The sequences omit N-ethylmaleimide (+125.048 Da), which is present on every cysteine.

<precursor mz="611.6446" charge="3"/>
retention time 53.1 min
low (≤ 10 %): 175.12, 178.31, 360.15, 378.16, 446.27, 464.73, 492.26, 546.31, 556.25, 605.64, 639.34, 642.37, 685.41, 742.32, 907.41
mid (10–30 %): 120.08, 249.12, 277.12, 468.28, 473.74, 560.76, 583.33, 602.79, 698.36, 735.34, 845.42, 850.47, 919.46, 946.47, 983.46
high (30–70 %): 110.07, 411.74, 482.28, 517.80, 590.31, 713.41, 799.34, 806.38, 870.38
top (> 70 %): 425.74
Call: IRAPGFAHLAGADFM[Oxidation]SR
Posterior probability: 99%
PTMs: oxidation on M15
Chemical formula: C81H125N25O22S
Calculated monoisotopic mass: 1831.9152 Da
Mass error: -1.7 ppm
Share of listed intensity explained: 72%
Bonds covered: 8 of 16
Observed mass: 1831.912 Da
Residues the ladder does not order: I1-F6, A12-D13, F14-S16
Fragment assignments: y1 +R = 175.12, y4 +FM[Oxidation]S = 556.25, y6 +AD = 742.32, y7 +G = 799.34, y8 +A = 870.38, y9 +L = 983.46, y10²⁺ +H = 560.76, b6 = 642.37, b7 +A = 713.41, b8 +H = 850.47, b8²⁺ = 425.74, b9²⁺ +L = 482.28, b10²⁺ +A = 517.80, b11²⁺ +G = 546.31, b13²⁺ +AD = 639.34, y4-CH4SO = 492.26, y7-CH4SO = 735.34, y8-CH4SO = 806.38, y9-CH4SO = 919.46, a7 = 685.41, precursor-CH4SO³⁺ = 590.31, precursor-H2O³⁺ = 605.64, imm(H) = 110.07, imm(F) = 120.08

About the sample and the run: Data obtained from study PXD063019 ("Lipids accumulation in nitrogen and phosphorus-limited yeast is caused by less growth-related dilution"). The study's record names Yarrowia lipolytica and Rhodotorula toruloides. Experimental condition: strain: IFO0880; material: cells; method: label-free data-dependent acquisition, Orbitrap Fusion Lumos. Protease used: trypsin. Fragmentation technique: HCD.